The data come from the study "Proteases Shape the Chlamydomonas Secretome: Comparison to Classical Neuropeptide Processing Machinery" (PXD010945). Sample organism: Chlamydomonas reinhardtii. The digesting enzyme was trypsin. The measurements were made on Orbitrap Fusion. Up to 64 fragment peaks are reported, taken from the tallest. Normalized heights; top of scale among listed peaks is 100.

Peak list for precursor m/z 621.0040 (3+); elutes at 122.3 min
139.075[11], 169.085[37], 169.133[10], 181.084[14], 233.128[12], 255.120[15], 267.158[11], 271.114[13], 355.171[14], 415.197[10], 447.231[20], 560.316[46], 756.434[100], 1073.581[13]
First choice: GAQSFLALGPYPVLASNR
Conf.: 0.60
Other possibilities: something else (0.40)
Matched peaks: int(GPYP) (415.197), y4+ (447.231), y5+ (560.316), y7+ (756.434), y10+ (1073.581)